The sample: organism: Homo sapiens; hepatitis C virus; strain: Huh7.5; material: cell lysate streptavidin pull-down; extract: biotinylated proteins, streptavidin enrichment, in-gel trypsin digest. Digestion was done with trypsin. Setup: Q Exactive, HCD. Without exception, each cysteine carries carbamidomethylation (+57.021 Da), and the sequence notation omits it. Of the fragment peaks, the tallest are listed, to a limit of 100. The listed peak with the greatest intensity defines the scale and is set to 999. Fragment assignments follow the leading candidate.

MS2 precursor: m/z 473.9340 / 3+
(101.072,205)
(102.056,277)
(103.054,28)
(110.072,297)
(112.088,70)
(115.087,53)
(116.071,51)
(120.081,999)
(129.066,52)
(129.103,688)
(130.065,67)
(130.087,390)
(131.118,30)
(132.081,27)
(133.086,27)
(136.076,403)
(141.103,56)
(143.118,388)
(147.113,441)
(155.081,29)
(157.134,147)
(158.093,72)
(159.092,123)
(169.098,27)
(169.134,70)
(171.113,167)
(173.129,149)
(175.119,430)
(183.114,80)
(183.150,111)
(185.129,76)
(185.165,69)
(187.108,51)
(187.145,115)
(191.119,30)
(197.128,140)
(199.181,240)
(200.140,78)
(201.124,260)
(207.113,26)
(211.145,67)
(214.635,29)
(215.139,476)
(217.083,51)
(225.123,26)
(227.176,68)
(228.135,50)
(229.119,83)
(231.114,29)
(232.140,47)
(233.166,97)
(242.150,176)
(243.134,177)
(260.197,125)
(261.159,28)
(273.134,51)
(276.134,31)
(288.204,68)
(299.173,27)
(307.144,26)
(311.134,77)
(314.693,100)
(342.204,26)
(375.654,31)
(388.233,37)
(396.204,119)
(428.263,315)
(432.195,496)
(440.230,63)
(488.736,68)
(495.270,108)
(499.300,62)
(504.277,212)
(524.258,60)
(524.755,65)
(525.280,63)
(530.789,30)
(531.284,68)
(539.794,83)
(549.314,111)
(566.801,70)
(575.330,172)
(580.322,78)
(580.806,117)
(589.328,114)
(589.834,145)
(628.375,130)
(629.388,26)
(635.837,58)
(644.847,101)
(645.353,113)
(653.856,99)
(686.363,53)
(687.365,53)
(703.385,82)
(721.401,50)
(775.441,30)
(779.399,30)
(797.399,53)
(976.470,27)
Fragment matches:
mz,ion
101.07,imm(Q)
112.09,imm(R-NH3)
120.08,imm(F)
158.09,y1-NH3
175.12,y1
187.15,a2
197.13,b2-H2O
215.14,b2
314.69,b6²⁺
388.23,b7²⁺
440.23,y7²⁺
525.28,y9²⁺
628.38,b6
645.35,y5
775.44,b7
Rank 1: TLRLGSFARQDR, 60% or another sequence or form, 40%